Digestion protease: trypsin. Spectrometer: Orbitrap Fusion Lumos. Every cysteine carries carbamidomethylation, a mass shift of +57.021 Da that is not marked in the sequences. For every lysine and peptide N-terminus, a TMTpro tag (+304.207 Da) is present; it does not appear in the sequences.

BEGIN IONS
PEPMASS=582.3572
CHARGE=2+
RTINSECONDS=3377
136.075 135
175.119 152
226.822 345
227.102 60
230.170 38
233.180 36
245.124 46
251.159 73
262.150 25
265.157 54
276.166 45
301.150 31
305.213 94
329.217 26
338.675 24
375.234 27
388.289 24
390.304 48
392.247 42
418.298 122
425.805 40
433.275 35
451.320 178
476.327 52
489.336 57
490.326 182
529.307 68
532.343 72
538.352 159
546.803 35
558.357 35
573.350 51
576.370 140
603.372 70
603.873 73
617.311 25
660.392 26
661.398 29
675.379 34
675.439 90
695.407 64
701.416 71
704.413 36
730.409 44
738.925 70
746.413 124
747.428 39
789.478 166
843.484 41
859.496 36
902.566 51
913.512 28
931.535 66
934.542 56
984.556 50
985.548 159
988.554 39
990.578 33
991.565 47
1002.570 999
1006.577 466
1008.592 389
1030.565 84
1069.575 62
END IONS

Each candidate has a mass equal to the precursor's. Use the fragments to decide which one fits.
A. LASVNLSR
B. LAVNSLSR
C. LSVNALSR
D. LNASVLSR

A, peptide LASVNLSR. Matched b and y fragment ions: 11 for A, 9 for B, 7 for C and 9 for D.

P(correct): 99%
Ions assigned: 175.119 y1 | 245.124 y2-NH3 | 262.150 y2 | 305.213 intact tag | 375.234 y3 | 390.304 a1 | 418.298 b1 | 489.336 b2 | 558.357 b3-H2O | 573.350 p-H2O++ | 576.370 b3 | 675.379 y6 | 675.439 b4 | 746.413 y7 | 789.478 b5 | 902.566 b6